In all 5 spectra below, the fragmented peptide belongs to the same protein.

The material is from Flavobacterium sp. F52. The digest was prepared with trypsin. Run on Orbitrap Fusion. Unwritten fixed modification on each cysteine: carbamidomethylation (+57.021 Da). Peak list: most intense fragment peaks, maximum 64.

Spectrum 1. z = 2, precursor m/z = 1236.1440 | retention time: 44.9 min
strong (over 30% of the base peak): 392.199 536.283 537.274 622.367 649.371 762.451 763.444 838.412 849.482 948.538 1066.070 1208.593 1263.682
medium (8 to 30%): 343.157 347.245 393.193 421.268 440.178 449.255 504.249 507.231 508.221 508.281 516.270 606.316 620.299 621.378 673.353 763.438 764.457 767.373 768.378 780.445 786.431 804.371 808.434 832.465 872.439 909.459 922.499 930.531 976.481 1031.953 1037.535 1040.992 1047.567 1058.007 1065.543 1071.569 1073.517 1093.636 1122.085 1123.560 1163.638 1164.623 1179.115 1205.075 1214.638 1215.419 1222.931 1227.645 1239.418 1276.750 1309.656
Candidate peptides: {"DIIGHILSVTDVPTTAAFLDNMK": "99%"}
Annotation: {"392.20": "y3+", "507.23": "y4+", "620.30": "y5+", "767.37": "y6+", "838.41": "y7+", "909.46": "y8+", "1208.59": "y11+", "1065.54": "y20++", "1122.09": "y21++", "536.28": "b5+", "649.37": "b6+", "762.45": "b7+", "849.48": "b8+", "948.54": "b9+", "1164.62": "b11+", "1263.68": "b12+", "930.53": "b9-H2O+", "808.43": "b16-H2O++", "1227.65": "precursor-NH3++"}

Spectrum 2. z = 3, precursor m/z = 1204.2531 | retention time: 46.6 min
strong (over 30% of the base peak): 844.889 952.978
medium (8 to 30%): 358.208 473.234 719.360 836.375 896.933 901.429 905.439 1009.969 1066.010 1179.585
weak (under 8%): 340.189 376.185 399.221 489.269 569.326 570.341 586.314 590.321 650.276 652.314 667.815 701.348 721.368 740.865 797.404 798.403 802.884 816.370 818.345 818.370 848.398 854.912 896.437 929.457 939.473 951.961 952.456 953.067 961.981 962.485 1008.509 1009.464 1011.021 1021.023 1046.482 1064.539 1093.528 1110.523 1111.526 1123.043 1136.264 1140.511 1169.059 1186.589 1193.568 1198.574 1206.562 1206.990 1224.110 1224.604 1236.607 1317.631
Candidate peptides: {"LDFLTEEEYLNILDTLPQENQYLDDLDPNK": "90%"}
Annotation: {"358.21": "y3+", "473.23": "y4+", "586.31": "y5+", "701.35": "y6+", "816.37": "y7+", "929.46": "y8+", "667.82": "y11++", "844.89": "y14++", "901.43": "y15++", "951.96": "y16++", "1009.46": "y17++", "1066.01": "y18++", "1179.59": "y20++", "1317.63": "y22++", "376.19": "b3+", "489.27": "b4+", "590.32": "b5+", "719.36": "b6+", "848.40": "b7+", "1140.51": "b9+", "836.38": "y14-NH3++", "1198.57": "precursor-NH3+++", "952.46": "y16++ isotope"}

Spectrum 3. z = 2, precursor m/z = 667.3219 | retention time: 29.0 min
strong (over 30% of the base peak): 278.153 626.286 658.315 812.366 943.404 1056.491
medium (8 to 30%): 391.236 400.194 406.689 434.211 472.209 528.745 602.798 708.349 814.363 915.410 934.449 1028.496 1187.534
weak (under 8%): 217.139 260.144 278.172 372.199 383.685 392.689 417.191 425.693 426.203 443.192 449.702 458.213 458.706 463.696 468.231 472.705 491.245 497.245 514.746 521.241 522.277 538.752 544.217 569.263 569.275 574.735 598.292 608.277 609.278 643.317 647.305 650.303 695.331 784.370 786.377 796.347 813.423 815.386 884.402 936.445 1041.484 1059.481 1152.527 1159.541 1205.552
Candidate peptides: {"ENRPEWMIMK": "99%"}
Annotation: {"278.15": "y2+", "391.24": "y3+", "522.28": "y4+", "708.35": "y5+", "934.45": "y7+", "602.80": "y9++", "400.19": "b3+", "497.25": "b4+", "626.29": "b5+", "812.37": "b6+", "406.69": "b6++", "943.40": "b7+", "472.21": "b7++", "1056.49": "b8+", "528.75": "b8++", "1187.53": "b9+", "260.14": "y2-H2O+", "608.28": "b5-H2O+", "463.70": "b7-NH3++", "372.20": "a3+", "598.29": "a5+", "784.37": "a6+", "915.41": "a7+", "1028.50": "a8+", "1159.54": "a9+", "658.32": "precursor-H2O++", "544.22": "internal PEWM"}

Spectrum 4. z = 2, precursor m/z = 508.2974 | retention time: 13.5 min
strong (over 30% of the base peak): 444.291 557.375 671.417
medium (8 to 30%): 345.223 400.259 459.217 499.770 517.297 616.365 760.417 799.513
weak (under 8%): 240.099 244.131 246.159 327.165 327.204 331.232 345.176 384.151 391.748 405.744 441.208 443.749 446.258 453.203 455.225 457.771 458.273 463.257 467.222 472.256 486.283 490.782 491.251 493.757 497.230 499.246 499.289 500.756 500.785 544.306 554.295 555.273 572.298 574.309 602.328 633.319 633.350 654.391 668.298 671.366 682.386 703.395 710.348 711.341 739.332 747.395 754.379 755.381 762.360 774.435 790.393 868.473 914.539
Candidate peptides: {"TDKNLVVAR": "99%"}
Annotation: {"246.16": "y2+", "345.22": "y3+", "444.29": "y4+", "557.38": "y5+", "671.42": "y6+", "799.51": "y7+", "400.26": "y7++", "914.54": "y8+", "457.77": "y8++", "345.18": "b3+", "459.22": "b4+", "572.30": "b5+", "671.37": "b6+", "654.39": "y6-NH3+", "391.75": "y7-NH3++", "327.17": "b3-H2O+", "441.21": "b4-H2O+", "554.30": "b5-H2O+", "555.27": "b5-NH3+", "544.31": "a5+", "499.29": "precursor-H2O++", "458.27": "y8++ isotope"}

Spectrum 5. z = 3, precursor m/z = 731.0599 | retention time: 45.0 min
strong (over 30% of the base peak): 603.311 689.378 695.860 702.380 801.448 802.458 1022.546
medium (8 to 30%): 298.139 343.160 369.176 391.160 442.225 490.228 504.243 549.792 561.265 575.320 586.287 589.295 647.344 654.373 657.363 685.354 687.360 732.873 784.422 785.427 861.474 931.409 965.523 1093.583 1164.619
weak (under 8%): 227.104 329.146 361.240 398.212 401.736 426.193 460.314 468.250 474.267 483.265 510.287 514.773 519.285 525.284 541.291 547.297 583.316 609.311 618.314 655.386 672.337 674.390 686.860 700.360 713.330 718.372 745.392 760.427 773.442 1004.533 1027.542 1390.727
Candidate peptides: {"VLFNEVVPEAAGYINDVLTK": "99%"}
Annotation: {"361.24": "y3+", "460.31": "y4+", "689.38": "y6+", "802.46": "y7+", "401.74": "y7++", "965.52": "y8+", "483.27": "y8++", "1022.55": "y9+", "1093.58": "y10+", "547.30": "y10++", "1164.62": "y11+", "647.34": "y12++", "1390.73": "y13+", "695.86": "y13++", "745.39": "y14++", "474.27": "b4+", "603.31": "b5+", "702.38": "b6+", "801.45": "b7+", "1027.54": "b9+", "785.43": "y7-NH3+", "1004.53": "y9-H2O+", "686.86": "y13-H2O++", "586.29": "b5-NH3+", "685.35": "b6-NH3+", "784.42": "b7-NH3+", "575.32": "a5+", "227.10": "internal PE", "298.14": "internal PEA", "329.15": "internal NDV", "343.16": "internal NEV", "369.18": "internal PEAA", "391.16": "internal FNE", "426.19": "internal PEAAG", "442.23": "internal NEVV", "490.23": "internal FNEV", "504.24": "internal LFNE"}

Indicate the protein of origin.
DNA-directed RNA polymerase subunit beta' (rpoC, A0A444W0W1, Flavobacterium anhuiense).

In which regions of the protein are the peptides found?
LDFLTEEEYLNILDTLPQENQYLDDLDPNK (184-213), ENRPEWMIMK (273-282), VLFNEVVPEAAGYINDVLTK (620-639), DIIGHILSVTDVPTTAAFLDNMK (644-666), TDKNLVVAR (1355-1363).

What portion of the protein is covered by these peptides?
Covered residues: 92/1457 (6%).